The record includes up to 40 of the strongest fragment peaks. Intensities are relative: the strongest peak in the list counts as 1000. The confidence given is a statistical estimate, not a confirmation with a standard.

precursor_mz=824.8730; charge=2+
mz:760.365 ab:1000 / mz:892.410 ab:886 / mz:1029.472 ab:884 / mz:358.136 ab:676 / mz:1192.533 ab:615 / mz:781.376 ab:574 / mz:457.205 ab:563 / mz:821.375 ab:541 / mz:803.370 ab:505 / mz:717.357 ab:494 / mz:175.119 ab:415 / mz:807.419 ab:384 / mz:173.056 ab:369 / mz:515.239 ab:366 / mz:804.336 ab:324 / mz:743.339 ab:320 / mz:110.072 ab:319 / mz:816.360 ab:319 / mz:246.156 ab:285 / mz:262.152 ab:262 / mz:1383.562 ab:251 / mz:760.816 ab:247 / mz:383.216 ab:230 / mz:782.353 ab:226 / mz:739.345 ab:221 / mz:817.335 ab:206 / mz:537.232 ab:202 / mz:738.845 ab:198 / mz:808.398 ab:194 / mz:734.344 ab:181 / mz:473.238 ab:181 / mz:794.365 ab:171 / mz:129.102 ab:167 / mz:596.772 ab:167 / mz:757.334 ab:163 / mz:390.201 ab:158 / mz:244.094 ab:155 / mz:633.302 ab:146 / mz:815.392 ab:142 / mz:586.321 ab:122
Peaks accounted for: y1 175.119, y2 262.152, y6 633.302, y7 734.344, y8 821.375, y9 892.410, y10 1029.472, y10++ 515.239, y11 1192.533, y11++ 596.772, y14++ 738.845, b1 173.056, b2 244.094, b3 358.136, b4 457.205, b6 757.334, y8-H2O 803.370, p-NH3++ 816.360, H immonium 110.072, y14++ 13C 739.345
Matches:
* (+43.01)-EANVYHASTANGESR (confidence 99%)
Chemical formula: C66H101N23O27
Error: +4.7 ppm
Intensity explained: 58%
Protein: Serine/threonine-protein kinase RIO1 (RIOK1, Q9BRS2)
Position in protein: 191-205
Protein's organism: Homo sapiens
Order taken from the database: A10-E13

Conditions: Species sampled: Homo sapiens. Sample details: material: cell line; strain: KURAMOCHI. Enzyme: trypsin. For these spectra the fragmentation method was HCD.